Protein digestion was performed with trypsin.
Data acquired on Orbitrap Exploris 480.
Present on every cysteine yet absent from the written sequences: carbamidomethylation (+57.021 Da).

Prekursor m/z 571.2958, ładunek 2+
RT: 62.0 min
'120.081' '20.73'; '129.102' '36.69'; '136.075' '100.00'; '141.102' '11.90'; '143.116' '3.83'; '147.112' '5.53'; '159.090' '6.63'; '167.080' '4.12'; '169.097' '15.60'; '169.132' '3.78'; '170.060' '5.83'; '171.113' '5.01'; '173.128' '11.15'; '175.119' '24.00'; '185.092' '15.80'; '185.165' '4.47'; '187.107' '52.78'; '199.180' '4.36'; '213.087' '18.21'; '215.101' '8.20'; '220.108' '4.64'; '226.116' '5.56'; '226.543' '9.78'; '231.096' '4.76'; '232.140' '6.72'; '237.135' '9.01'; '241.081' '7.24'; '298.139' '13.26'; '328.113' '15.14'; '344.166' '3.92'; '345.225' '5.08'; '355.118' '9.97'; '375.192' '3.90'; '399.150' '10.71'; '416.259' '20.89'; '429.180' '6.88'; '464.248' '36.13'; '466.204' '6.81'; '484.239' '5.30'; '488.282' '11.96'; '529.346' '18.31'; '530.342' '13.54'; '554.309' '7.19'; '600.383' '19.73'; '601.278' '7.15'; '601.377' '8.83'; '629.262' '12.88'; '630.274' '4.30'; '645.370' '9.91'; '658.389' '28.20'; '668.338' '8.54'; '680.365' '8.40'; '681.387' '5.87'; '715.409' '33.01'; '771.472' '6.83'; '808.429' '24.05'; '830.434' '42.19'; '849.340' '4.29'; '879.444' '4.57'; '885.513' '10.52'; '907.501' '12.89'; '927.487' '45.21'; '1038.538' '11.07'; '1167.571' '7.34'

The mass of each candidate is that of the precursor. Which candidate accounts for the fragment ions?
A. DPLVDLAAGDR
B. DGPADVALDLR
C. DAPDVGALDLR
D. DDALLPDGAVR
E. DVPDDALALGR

E (DVPDDALALGR). b and y ions matched to peaks: 2 for A, 1 for B, 2 for C, 2 for D and 11 for E.

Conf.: 99%
Peak identities: 187.107 a2 | 927.487 y9 | 830.434 y8 | 464.248 y9(2+) | 715.409 y7 | 175.119 y1 | 416.259 y4 | 600.383 y6 | 529.346 y5 | 328.113 internal PDD | 399.150 internal PDDA | 215.101 b2 | 232.140 y2 | 345.225 y3